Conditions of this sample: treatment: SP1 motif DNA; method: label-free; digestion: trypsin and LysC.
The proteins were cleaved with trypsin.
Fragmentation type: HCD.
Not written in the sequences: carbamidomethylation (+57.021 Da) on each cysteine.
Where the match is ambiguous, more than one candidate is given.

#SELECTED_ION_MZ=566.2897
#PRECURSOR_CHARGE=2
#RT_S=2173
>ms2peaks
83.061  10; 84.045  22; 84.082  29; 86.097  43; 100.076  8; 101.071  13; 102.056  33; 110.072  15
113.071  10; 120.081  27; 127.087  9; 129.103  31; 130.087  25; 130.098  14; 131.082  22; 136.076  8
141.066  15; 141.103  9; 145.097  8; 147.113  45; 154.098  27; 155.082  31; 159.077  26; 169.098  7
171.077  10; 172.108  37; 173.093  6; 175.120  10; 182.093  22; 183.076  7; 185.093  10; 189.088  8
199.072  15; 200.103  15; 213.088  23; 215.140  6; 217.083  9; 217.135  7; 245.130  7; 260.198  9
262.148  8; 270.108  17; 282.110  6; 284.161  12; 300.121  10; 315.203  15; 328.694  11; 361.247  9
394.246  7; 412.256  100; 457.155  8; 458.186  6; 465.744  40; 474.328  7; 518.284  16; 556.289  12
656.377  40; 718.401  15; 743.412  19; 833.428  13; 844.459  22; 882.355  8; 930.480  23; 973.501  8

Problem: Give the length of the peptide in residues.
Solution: Length: 11 residues.

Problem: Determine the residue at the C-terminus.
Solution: K (lysine).

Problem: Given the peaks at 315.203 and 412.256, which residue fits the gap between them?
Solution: The observed gap, 97.053, agrees with the residue mass of proline (P), 97.053.

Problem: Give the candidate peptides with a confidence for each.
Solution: ASETSPFPPAK [firm, 99%]

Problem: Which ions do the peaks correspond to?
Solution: immonium E-18 at 84.045; immonium K-17 at 84.082; immonium E at 102.056; immonium F at 120.081; y1-18 at 129.103; y1-17 at 130.087; a2 at 131.082; b2-18 at 141.066; y1 at 147.113; b2 at 159.077; b3-18 at 270.108; y3 at 315.203; y6(2+) at 328.694; y4-18 at 394.246; y4 at 412.256; b5-18 at 458.186; y6 at 656.377; y7 at 743.412; y8 at 844.459; y9 at 973.501

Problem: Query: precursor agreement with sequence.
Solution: The expected m/z is 566.2877, making the error +3.6 ppm.